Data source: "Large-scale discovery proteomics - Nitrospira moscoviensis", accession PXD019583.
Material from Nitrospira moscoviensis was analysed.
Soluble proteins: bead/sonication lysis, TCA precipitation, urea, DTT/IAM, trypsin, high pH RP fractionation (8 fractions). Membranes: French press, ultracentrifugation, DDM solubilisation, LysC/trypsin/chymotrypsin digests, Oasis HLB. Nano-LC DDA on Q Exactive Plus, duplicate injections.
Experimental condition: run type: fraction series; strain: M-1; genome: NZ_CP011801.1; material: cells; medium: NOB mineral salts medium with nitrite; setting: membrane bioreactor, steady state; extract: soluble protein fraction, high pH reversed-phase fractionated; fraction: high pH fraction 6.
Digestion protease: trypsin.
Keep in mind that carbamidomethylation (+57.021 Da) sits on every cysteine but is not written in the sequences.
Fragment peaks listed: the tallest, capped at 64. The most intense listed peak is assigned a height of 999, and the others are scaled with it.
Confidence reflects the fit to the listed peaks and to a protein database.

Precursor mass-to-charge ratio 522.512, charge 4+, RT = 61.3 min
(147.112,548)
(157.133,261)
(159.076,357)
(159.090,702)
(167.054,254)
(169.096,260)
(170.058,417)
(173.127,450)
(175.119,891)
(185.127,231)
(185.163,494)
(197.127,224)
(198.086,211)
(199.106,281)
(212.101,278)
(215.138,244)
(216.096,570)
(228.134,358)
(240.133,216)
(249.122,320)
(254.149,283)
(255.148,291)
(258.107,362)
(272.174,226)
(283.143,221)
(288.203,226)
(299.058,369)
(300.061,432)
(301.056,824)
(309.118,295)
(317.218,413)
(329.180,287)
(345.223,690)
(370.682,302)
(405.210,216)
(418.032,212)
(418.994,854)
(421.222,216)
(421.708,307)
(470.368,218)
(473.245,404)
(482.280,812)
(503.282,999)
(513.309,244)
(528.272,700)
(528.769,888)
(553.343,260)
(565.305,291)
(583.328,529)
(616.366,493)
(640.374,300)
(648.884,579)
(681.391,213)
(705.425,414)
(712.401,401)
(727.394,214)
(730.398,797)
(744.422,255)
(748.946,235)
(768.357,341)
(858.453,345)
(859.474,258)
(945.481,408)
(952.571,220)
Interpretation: FEKEAYFVQSQFTHGLR, 99%
Intensity explained: 32%
Bond coverage: 10 of 16
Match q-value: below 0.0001
Neutral mass: 2086.019 Da
Ions assigned: 175.119 (y1), 528.769 (y9-NH3^2+), 482.280 (y4), 730.398 (y6), 528.272 (y9-H2O^2+), 345.223 (y3), 583.328 (y5), 945.481 (y8), 473.245 (y8^2+), 858.453 (y7), 768.357 (b6), 249.122 (a2), 329.180 (internal KEA), 288.203 (y2), 405.210 (b3), 421.222 (y7-NH3^2+)